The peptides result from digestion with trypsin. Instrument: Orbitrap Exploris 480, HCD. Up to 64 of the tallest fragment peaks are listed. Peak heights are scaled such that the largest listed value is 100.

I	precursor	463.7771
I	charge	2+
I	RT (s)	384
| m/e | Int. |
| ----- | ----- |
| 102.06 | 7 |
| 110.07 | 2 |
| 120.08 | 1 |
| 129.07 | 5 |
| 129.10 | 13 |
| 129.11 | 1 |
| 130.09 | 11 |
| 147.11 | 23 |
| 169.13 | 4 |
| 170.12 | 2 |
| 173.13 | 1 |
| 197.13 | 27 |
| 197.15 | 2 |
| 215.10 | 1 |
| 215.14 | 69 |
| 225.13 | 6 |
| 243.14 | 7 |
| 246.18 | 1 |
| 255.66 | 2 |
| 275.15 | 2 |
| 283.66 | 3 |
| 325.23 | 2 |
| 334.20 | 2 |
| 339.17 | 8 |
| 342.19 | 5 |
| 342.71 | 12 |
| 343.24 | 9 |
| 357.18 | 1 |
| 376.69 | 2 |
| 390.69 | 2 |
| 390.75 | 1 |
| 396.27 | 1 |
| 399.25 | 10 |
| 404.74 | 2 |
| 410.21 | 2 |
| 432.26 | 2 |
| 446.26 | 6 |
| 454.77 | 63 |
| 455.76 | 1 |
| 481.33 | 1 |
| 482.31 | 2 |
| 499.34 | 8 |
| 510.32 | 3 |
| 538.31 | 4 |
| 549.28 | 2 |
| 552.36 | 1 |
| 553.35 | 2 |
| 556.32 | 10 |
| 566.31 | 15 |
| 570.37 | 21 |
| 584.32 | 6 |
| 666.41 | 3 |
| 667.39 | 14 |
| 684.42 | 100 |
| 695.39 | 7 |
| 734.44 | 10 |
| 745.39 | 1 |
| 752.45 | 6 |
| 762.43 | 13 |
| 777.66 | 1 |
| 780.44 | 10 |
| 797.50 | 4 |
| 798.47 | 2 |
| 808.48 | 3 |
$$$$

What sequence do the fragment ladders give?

Converting the precursor at m/z 463.7771 (2+) to neutral mass gives 925.540 Da.

y series | from C-terminus | start H2O + H+ (19.018):
y1 147.11: +128.09 = K
y2 246.18: +99.07 = V
y3 343.24: +97.06 = P
y4 499.34: +156.10 = R
y5 570.37: +71.03 = A
y6 684.42: +114.05 = N
y7 797.50: +113.08 = L/I
MH+ exceeds the last y ion by 129.05, corresponding to E

b fragments, read from the N-terminus, starting with one proton (1.007):
b2 243.14: +242.13 = possibly E + L/I, or K + N (order not shown)
b3 357.18: +114.04 = N
b5 584.32: +227.14 = possibly A + R, or L/I + N, or Q + V (order not shown)
b7 780.44: +196.12 = possibly P + V (order not shown)
Delta (MH+ - H2O - last b): 128.10 = K

So the match is EINARPVK, and its mass works out to 925.535 Da. The masses do not tell L from I, so that choice is not read from the ladders.

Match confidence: 0.99
Interpreted peaks:
102.06: a1
129.10: y1-H2O
129.11: Imm-R
130.09: y1-NH3
147.11: y1
169.13: int. PV-CO
197.13: int. PV
215.14: a2
225.13: b2-H2O
243.14: b2
246.18: y2
283.66: b5-H2O(2+)
334.20: y6-NH3(2+)
339.17: b3-H2O
342.19: int. NAR
342.71: y6(2+)
343.24: y3
357.18: b3
390.75: y7-NH3(2+)
399.25: y7(2+)
410.21: b4-H2O
454.77: parent-H2O(2+)
481.33: y4-H2O
482.31: y4-NH3
499.34: y4
553.35: y5-NH3
556.32: a5
566.31: b5-H2O
570.37: y5
584.32: b5
667.39: y6-NH3
684.42: y6
752.45: a7
762.43: b7-H2O
780.44: b7
797.50: y7